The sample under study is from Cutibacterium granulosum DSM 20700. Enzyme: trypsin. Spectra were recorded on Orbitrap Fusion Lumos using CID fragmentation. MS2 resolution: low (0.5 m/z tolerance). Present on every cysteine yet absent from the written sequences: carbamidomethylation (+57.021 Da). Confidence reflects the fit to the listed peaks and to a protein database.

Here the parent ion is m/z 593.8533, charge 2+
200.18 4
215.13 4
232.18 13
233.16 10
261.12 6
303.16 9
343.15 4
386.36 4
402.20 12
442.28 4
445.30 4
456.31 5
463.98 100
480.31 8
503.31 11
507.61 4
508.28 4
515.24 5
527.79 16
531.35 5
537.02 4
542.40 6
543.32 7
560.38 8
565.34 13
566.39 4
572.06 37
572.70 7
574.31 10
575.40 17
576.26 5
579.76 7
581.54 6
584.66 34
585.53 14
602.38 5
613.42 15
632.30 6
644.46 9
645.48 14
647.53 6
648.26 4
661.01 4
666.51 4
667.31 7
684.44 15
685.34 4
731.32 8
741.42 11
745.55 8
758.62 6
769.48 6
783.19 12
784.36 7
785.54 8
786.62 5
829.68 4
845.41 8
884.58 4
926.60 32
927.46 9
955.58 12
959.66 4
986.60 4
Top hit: FLPALAATVAGR
Probability: 99%
Precursor error: +4.3 ppm | Intensity explained: 53% | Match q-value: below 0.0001 | Measured neutral mass: 1185.692 Da | Residues whose order the peaks leave open: F1-L2, P3-A4, G11-R12
Peak labels: y10^2+ at 463.98 | parent-H2O^2+ at 584.66 | y10 at 926.60 | b6 at 613.42 | b7 at 684.44 | y7 at 645.48 | y2 at 232.18 | b10 at 955.58 | y4 at 402.20 | y8-NH3 at 741.42 | y5 at 503.31 | y6 at 574.31 | y10 isotope at 927.46 | y3 at 303.16 | b8 at 785.54 | y8 at 758.62 | b2 at 261.12 | b5 at 542.40 | b8 isotope at 786.62 | b9 at 884.58 | b7-H2O at 666.51 | b7 isotope at 685.34 | y2-NH3 at 215.13